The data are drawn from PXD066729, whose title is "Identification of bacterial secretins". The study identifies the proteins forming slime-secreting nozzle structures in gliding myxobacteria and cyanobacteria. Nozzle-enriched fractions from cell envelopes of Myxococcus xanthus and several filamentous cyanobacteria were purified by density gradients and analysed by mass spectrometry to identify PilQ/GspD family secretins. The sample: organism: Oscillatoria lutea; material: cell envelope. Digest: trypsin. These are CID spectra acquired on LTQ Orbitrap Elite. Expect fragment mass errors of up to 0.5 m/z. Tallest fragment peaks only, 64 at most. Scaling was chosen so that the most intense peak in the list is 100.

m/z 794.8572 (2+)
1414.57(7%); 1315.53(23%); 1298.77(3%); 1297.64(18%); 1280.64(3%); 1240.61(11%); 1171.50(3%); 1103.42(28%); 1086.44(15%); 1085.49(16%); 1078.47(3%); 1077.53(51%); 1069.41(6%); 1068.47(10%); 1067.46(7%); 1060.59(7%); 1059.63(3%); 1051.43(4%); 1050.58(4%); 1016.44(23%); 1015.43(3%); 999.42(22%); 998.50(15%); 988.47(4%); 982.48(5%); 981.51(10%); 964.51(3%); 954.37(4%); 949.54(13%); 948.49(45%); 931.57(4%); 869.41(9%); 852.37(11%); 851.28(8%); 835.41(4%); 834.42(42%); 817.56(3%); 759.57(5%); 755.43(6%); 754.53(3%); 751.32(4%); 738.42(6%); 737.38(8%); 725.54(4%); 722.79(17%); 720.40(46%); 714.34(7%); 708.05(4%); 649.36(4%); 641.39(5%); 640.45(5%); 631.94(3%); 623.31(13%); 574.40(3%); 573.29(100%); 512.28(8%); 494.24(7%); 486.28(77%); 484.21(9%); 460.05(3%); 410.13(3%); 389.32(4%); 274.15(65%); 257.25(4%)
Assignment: SGFGYQ[Deamidated]NNFSPDVR (0.75); SGFGYQN[Deamidated]NFSPDVR (0.20)
The doubt is over which residue is modified.
Source protein: Bifunctional pilus assembly protein PilQ/type II secretion pathway protein D (pilQ, A0A5M3T0T7)
Annotation for the first candidate: 257.25 -> y2-NH3, 274.15 -> y2 or b3-H2O, 389.32 -> y3, 484.21 -> a5, 486.28 -> y4, 494.24 -> b5-H2O, 512.28 -> b5, 573.29 -> y5, 574.40 -> y5 isotope, 623.31 -> b6-H2O, 649.36 -> y11^2+, 720.40 -> y6, 722.79 -> y12^2+, 737.38 -> b7-H2O, 751.32 -> y13^2+, 755.43 -> b7, 834.42 -> y7, 835.41 -> y7 isotope, 851.28 -> b8-H2O, 852.37 -> b8-NH3, 869.41 -> b8, 948.49 -> y8, 949.54 -> y8 isotope, 988.47 -> a9, 998.50 -> b9-H2O, 999.42 -> b9-NH3, 1016.44 -> b9, 1059.63 -> y9-H2O, 1060.59 -> y9-NH3, 1077.53 -> y9, 1078.47 -> y9 isotope, 1085.49 -> b10-H2O, 1103.42 -> b10, 1240.61 -> y10, 1280.64 -> y11-NH3, 1297.64 -> y11, 1298.77 -> y11 isotope, 1315.53 -> b12, 1414.57 -> b13